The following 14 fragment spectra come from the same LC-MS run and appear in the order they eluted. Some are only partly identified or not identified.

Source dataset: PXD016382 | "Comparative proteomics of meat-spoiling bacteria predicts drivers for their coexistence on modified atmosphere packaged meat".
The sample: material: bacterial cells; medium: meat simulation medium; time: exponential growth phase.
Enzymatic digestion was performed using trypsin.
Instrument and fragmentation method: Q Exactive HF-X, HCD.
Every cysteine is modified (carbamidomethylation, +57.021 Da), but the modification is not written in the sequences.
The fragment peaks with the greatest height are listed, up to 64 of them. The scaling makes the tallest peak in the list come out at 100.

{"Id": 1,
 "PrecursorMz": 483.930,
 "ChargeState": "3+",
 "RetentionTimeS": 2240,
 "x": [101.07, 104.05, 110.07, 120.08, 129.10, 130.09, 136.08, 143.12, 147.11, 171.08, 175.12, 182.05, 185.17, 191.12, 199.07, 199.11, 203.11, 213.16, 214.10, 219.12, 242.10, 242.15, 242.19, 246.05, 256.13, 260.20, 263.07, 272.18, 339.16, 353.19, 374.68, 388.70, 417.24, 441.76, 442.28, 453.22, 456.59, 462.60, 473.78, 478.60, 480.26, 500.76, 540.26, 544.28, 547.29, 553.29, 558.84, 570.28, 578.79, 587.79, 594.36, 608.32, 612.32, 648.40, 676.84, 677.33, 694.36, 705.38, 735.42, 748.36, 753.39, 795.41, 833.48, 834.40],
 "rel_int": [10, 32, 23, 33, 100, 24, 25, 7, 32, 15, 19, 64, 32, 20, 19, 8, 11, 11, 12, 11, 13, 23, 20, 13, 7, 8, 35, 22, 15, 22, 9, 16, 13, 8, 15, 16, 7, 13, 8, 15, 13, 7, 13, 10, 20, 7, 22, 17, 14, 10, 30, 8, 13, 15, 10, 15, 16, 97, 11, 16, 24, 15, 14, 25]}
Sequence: DM[+15.9949]AGILKPQAAYR
How sure: very high
Ions assigned:
175.12  y1
480.26  y4
608.32  y5
705.38  y6
353.19  y6++
833.48  y7
417.24  y7++
473.78  y8++
558.84  y10++
594.36  y11++
263.07  b2
199.07  b2-CH4SO
462.60  precursor-CH4SO+++
242.15  int. AGI
101.07  Imm-Q
104.05  Imm-M
136.08  Imm-Y

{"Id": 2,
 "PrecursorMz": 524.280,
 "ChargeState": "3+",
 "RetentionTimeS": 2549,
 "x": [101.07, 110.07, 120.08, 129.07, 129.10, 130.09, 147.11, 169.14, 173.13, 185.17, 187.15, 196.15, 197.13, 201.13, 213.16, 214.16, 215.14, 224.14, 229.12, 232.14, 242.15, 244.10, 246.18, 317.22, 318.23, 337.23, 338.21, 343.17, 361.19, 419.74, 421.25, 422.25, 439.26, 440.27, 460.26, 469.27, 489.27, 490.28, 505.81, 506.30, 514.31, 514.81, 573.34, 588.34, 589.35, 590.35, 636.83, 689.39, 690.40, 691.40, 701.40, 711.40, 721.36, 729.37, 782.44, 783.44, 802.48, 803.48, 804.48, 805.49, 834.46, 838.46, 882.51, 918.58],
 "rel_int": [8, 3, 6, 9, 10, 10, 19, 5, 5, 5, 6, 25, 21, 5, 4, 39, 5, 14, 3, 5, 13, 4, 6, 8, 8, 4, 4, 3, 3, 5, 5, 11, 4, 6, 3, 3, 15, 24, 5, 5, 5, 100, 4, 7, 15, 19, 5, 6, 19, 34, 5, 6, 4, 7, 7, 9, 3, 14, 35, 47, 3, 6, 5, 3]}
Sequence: IGQGYDVHQLVEGR
How sure: high
Ions assigned:
232.14  y2
361.19  y3
460.26  y4
573.34  y5
701.40  y6
838.46  y7
419.74  y7++
469.27  y8++
636.83  y11++
729.37  y13++
101.07  Imm-Q
110.07  Imm-H

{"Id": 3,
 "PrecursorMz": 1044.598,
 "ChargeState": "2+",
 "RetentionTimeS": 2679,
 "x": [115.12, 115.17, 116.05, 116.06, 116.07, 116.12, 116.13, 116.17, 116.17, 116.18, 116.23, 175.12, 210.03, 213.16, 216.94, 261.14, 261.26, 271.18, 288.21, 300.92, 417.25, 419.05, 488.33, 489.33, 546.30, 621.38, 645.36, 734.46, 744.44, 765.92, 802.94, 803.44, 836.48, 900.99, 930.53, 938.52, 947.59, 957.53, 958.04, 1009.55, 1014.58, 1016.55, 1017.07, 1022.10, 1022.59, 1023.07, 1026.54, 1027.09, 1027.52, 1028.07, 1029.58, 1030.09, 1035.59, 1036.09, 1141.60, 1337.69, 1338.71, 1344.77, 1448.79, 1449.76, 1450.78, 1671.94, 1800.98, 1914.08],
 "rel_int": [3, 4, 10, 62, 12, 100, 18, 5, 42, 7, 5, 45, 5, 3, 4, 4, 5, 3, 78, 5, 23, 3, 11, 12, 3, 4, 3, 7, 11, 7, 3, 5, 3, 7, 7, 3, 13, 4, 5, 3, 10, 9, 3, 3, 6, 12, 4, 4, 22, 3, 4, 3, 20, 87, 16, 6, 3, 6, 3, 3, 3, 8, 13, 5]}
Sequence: VLLASHLGRPNGEVVEELR
How sure: very high
Ions assigned:
175.12  y1
288.21  y2
417.25  y3
546.30  y4
645.36  y5
744.44  y6
1141.60  y10
802.94  y14++
938.52  y17++
213.16  b2
621.38  b6
734.46  b7
947.59  b9
1344.77  b13
1671.94  b16
836.48  b16++
1800.98  b17
900.99  b17++
1914.08  b18
957.53  b18++
271.18  y2-NH3
1026.54  y9-H2O
1027.52  y9-NH3
1337.69  y12-NH3
1450.78  y13-NH3
1035.59  precursor-H2O++
1036.09  precursor-NH3++
803.44  y14++ M+1

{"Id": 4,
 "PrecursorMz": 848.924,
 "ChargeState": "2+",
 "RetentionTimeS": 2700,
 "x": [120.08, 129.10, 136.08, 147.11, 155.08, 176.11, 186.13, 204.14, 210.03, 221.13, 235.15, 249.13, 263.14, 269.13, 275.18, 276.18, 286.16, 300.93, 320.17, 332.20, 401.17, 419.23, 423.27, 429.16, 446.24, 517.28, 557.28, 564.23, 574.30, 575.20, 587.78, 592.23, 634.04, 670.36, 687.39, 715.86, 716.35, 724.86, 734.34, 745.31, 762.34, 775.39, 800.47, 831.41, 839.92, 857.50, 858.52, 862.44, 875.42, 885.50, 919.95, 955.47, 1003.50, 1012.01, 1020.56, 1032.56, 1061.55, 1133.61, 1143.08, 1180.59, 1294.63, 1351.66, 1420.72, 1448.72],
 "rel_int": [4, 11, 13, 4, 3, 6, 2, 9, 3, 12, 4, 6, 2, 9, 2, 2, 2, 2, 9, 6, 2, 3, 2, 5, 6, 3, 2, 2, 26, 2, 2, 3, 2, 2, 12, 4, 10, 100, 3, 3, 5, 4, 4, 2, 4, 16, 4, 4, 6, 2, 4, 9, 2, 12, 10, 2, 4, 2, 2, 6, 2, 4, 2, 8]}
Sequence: FTPGNCYGLIGANGAGK
How sure: very high
Ions assigned:
147.11  y1
204.14  y2
275.18  y3
332.20  y4
446.24  y5
517.28  y6
574.30  y7
687.39  y8
800.47  y9
857.50  y10
1020.56  y11
1180.59  y12
1294.63  y13
1351.66  y14
1448.72  y15
724.86  y15++
775.39  y16++
249.13  b2
129.10  y1-H2O
186.13  y2-H2O
557.28  y7-NH3
670.36  y8-NH3
716.35  y15-NH3++
221.13  a2
839.92  precursor-H2O++
155.08  int. PG
269.13  int. PGN
429.16  int. PGNC
592.23  int. PGNCY
120.08  Imm-F
136.08  Imm-Y

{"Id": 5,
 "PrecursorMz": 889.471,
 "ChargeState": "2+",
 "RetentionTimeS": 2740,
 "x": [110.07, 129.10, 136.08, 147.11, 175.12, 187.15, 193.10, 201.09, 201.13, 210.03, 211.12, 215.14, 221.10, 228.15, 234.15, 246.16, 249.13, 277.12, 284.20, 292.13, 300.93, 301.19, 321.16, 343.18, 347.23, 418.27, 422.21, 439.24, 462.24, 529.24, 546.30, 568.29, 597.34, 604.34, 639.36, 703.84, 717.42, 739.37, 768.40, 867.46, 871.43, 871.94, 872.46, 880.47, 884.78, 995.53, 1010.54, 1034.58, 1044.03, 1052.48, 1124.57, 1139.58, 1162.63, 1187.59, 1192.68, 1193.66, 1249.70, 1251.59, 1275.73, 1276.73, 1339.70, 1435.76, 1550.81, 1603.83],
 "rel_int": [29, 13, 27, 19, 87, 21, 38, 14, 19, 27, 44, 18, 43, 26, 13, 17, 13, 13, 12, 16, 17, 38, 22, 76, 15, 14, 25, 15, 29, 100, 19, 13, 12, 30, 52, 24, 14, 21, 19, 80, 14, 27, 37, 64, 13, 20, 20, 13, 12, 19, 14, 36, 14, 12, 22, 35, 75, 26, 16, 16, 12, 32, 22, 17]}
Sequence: ARDGEGPTLIETVTYR
How sure: high
Ions assigned:
175.12  y1
439.24  y3
639.36  y5
768.40  y6
1192.68  y10
1249.70  y11
1435.76  y13
228.15  b2
343.18  b3
529.24  b5
1010.54  b10
1139.58  b11
1339.70  b13
1603.83  b15
321.16  y2-NH3
422.21  y3-NH3
211.12  b2-NH3
880.47  precursor-H2O++
187.15  int. TL-CO
201.13  int. TV
215.14  int. TL
136.08  Imm-Y

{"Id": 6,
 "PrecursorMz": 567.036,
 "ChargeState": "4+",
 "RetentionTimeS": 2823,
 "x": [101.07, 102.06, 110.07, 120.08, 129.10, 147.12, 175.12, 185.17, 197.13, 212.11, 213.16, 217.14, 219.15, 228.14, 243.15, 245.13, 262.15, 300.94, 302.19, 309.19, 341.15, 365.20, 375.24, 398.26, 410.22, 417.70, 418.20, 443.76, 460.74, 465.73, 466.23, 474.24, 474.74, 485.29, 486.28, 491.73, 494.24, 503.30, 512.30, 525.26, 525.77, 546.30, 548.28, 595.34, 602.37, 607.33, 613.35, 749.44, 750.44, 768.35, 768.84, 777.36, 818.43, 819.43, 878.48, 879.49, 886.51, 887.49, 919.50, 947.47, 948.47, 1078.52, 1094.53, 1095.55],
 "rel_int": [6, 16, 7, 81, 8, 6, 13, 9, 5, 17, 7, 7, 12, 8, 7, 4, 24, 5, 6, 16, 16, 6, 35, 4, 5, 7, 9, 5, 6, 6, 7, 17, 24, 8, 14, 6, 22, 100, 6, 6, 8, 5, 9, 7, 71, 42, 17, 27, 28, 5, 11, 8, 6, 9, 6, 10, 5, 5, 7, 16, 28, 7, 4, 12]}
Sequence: RAGINTVQELADKSEEDMMK
How sure: high
Ions assigned:
147.12  y1
777.36  y13++
398.26  b4
512.30  b5
613.35  b6
129.10  y1-H2O
768.35  y13-H2O++
768.84  y13-NH3++
595.34  b6-H2O
101.07  Imm-Q
102.06  Imm-E
Probably mixed in: LNHELPNEFVQLSR, 3+, precursor 565.97. Ions: y1 175.12, b2 228.14, y2 262.15, b3 365.20, y3 375.24, b4 494.24, y4 503.30, y5 602.37, b5 607.33, y6 749.44, b7 818.43, y7 878.48, b8 947.47

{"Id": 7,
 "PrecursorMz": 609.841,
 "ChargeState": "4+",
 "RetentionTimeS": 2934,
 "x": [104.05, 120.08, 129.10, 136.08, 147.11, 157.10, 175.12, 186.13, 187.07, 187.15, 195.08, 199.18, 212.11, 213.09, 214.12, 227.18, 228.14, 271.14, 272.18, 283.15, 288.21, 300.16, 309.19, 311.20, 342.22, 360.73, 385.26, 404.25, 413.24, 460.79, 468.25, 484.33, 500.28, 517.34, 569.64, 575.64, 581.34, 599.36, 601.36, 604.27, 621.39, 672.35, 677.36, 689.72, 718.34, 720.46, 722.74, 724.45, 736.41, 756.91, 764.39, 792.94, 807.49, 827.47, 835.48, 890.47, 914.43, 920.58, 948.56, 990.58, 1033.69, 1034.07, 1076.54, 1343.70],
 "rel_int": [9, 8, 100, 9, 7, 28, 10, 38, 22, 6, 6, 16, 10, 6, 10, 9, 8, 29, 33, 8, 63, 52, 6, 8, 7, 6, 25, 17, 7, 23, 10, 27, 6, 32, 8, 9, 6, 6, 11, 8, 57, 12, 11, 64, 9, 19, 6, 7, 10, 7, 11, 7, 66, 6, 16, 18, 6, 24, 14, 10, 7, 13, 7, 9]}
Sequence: GVNVPNASIKLPGITEKDAEDIR
How sure: high
Ions assigned:
175.12  y1
288.21  y2
718.34  y6
1076.54  y9
1343.70  y12
672.35  y12++
792.94  y14++
1034.07  y19++
689.72  y19+++
722.74  y20+++
157.10  b2
271.14  b3
129.10  a2
283.15  int. PNA

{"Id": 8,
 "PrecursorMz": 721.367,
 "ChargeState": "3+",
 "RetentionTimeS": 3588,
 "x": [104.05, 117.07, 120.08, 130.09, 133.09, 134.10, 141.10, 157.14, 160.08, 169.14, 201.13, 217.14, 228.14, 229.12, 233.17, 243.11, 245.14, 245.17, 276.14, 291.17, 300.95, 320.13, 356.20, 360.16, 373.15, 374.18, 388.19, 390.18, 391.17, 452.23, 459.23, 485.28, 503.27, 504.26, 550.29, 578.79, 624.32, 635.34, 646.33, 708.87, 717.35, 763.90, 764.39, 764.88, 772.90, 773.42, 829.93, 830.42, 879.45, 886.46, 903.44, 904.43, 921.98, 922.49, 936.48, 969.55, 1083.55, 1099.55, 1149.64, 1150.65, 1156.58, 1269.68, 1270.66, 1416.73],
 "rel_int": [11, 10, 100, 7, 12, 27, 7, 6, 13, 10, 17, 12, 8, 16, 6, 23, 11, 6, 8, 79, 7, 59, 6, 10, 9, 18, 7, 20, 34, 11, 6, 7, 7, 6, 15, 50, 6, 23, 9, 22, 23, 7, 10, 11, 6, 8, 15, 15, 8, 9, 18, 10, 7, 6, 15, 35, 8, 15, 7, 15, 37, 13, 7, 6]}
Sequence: DGFALNQFIGPVWHGAYNR
How sure: very high
Ions assigned:
452.23  y3
717.35  y6
903.44  y7
1099.55  y9
550.29  y9++
1156.58  y10
578.79  y10++
1269.68  y11
635.34  y11++
1416.73  y12
708.87  y12++
772.90  y13++
829.93  y14++
886.46  y15++
921.98  y16++
320.13  b3
391.17  b4
504.26  b5
764.39  y13-NH3++
373.15  b4-H2O
228.14  int. LN
243.11  int. NQ
276.14  int. QF
356.20  int. LNQ
390.18  int. NQF
120.08  Imm-F
Probably mixed in: DIMFGPMNFGVSK, 2+, precursor 721.85. Ions: b3 360.16, y8 879.45, y9 936.48, y10 1083.55

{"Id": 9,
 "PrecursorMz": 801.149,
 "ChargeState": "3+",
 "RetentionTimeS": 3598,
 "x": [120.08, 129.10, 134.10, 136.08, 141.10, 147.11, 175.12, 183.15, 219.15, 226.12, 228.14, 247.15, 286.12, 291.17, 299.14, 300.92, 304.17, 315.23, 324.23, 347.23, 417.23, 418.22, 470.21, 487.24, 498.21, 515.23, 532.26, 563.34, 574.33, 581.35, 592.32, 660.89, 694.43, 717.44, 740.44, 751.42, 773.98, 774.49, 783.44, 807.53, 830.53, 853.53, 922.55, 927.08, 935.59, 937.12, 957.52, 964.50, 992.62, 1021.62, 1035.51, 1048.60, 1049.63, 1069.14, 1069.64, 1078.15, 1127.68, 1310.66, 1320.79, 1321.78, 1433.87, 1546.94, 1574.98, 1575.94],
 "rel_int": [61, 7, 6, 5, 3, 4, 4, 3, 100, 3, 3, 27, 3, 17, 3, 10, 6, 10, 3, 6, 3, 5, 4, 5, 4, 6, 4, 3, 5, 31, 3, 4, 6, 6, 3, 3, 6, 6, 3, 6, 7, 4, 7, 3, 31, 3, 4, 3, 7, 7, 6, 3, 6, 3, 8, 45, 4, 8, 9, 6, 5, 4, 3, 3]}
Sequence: FVGNNPILLLGNKVDLLPHSLK
How sure: very high
Ions assigned:
147.11  y1
347.23  y3
581.35  y5
291.17  y5++
694.43  y6
807.53  y7
922.55  y8
1021.62  y9
1320.79  y12
660.89  y12++
1433.87  y13
717.44  y13++
1546.94  y14
773.98  y14++
830.53  y15++
935.59  y17++
992.62  y18++
1049.63  y19++
1078.15  y20++
1127.68  y21++
247.15  b2
304.17  b3
418.22  b4
532.26  b5
129.10  y1-H2O
563.34  y5-H2O
927.08  y17-NH3++
1069.14  y20-H2O++
1069.64  y20-NH3++
515.23  b5-NH3
219.15  a2
286.12  int. GNN
324.23  int. PIL
120.08  Imm-F

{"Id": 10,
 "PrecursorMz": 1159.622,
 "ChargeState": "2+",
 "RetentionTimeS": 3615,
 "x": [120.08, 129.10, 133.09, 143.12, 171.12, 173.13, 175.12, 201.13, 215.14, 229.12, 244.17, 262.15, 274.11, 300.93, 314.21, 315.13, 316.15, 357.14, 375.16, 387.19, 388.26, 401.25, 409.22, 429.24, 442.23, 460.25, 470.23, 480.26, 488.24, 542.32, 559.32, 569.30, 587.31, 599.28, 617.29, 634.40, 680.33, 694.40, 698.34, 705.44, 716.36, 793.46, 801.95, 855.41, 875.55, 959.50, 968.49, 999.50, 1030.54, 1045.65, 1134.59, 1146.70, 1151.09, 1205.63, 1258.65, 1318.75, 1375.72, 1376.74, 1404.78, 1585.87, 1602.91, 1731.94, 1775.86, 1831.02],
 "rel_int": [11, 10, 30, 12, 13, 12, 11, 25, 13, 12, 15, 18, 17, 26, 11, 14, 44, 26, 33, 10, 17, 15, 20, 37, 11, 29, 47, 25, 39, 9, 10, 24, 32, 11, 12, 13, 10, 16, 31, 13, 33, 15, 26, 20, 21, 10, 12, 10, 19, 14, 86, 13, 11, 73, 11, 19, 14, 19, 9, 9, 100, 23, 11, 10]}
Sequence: TGDTIVEPTSGNTGIGLAFVAAVK
How sure: high
Ions assigned:
388.26  y4
634.40  y6
705.44  y7
875.55  y9
1045.65  y11
1146.70  y12
1404.78  y15
1602.91  y17
801.95  y17++
1731.94  y18
1831.02  y19
274.11  b3
375.16  b4
488.24  b5
587.31  b6
716.36  b7
129.10  y1-H2O
694.40  y15-NH3++
1585.87  y17-NH3
357.14  b4-H2O
470.23  b5-H2O
569.30  b6-H2O
698.34  b7-H2O
460.25  a5
559.32  a6
143.12  int. GI-CO
171.12  int. GI
201.13  int. VE-CO
215.14  int. TI
229.12  int. VE
314.21  int. TIV
387.19  int. GDTI
120.08  Imm-F

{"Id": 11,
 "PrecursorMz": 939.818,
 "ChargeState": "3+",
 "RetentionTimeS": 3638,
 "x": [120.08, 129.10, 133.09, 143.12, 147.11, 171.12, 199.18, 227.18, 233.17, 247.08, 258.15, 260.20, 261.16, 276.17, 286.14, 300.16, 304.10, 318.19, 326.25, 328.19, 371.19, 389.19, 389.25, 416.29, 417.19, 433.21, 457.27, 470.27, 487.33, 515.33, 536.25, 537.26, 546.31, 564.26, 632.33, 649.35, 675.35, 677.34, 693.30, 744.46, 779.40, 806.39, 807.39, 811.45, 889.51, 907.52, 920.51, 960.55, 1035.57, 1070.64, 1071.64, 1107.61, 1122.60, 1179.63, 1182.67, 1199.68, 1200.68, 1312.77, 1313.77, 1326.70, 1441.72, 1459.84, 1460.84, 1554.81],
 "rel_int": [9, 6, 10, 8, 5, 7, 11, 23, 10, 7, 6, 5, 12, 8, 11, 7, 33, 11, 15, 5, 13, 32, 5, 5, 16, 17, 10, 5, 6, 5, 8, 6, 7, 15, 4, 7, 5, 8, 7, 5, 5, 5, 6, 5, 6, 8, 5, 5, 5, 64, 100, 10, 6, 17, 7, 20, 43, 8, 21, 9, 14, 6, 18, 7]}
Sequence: GVTEMSFSTMVLTGINAASPHGNPGLTK
How sure: low
Ions assigned:
147.11  y1
515.33  y5
920.51  y9
632.33  y13++
258.15  b3
129.10  a2
120.08  Imm-F
Probably mixed in: IIVLDFGSQYNQLITR, 2+, precursor 940.54. Ions: b2 227.18, y2 276.17, b3 326.25, y3 389.25, y7 907.52, y8 1035.57, y9 1122.60, y10 1179.63, y11 1326.70, y12 1441.72, y13 1554.81

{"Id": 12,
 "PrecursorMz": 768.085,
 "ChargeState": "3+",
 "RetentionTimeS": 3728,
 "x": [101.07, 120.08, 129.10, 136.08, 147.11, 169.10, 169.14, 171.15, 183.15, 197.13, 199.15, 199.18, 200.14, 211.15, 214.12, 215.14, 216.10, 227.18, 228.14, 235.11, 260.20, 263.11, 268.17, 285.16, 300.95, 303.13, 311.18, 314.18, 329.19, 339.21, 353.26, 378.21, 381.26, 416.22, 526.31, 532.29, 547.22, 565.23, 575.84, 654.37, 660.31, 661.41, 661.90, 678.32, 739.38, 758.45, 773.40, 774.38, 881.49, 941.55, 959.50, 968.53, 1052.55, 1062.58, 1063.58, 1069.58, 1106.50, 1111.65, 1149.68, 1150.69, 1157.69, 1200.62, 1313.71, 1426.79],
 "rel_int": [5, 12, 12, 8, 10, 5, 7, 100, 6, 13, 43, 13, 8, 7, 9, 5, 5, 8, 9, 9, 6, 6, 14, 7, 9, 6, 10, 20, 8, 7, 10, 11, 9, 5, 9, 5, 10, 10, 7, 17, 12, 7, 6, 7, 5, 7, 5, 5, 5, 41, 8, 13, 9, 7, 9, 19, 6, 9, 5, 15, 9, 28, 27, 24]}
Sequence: VVDFSNTIIIMTSNIGAHEIK
How sure: very high
Ions assigned:
147.11  y1
260.20  y2
526.31  y4
654.37  y6
881.49  y8
968.53  y9
1069.58  y10
1200.62  y11
1313.71  y12
1426.79  y13
1052.55  y19++
199.15  b2
314.18  b3
129.10  y1-H2O
171.15  a2
197.13  int. TI-H2O
199.18  int. II-CO
200.14  int. NI-CO
215.14  int. TI
216.10  int. NT
227.18  int. II
228.14  int. NI
235.11  int. FS
263.11  int. DF
285.16  int. NIG
303.13  int. SNT
311.18  int. NTI-H2O
329.19  int. NTI
416.22  int. SNTI
120.08  Imm-F

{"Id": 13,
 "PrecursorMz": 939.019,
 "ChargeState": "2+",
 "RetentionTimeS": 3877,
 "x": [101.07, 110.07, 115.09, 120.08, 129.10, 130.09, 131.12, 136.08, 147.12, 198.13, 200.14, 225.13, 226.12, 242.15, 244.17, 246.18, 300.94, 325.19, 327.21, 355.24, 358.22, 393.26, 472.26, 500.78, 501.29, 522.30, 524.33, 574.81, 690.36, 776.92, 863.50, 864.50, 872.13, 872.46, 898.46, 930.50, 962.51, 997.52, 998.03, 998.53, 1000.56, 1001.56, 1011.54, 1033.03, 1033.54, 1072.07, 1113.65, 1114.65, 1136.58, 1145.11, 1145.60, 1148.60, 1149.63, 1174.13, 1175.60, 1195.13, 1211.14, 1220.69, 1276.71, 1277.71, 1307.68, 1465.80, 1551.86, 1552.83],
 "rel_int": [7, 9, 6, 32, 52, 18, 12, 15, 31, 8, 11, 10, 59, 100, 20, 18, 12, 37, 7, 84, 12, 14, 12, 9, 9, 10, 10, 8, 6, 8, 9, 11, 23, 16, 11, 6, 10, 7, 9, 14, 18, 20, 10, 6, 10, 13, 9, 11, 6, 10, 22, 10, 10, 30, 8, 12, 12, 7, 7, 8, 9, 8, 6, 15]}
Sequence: QETVAQAAIIAAITDAYK
How sure: low
Ions assigned:
147.12  y1
1149.63  y11
1220.69  y12
130.09  y1-NH3
101.07  a1
930.50  precursor-NH3++
136.08  Imm-Y

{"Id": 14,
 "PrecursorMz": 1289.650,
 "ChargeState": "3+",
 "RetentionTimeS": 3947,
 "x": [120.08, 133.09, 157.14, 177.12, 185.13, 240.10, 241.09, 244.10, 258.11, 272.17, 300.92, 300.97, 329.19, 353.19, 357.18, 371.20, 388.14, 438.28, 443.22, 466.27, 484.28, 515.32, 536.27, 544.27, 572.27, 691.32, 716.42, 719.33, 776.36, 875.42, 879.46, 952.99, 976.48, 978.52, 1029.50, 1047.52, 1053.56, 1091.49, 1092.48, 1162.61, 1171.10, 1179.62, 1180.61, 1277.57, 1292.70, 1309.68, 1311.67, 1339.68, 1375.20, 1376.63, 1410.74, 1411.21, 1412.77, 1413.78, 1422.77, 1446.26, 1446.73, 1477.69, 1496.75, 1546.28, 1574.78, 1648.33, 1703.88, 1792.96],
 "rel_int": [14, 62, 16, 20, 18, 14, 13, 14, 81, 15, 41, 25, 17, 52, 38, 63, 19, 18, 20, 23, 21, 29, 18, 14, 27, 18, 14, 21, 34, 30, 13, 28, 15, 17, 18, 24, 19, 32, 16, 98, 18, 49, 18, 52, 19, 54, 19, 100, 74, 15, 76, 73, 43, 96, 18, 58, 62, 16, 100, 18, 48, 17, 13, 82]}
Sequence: AIEEEFGVTAAAPVAAAAAGAAAEEKTEFDVELTSAGSSK
How sure: high
Ions assigned:
536.27  y6
879.46  y9
978.52  y10
1339.68  y28++
1375.20  y29++
1410.74  y30++
1446.26  y31++
1496.75  y32++
1546.28  y33++
1574.78  y34++
1648.33  y35++
185.13  b2
443.22  b4
572.27  b5
719.33  b6
776.36  b7
875.42  b8
976.48  b9
1047.52  b10
1703.88  y36-H2O++
1029.50  b10-H2O
157.14  a2
544.27  a5
329.19  int. GVTA
388.14  int. EEE
120.08  Imm-F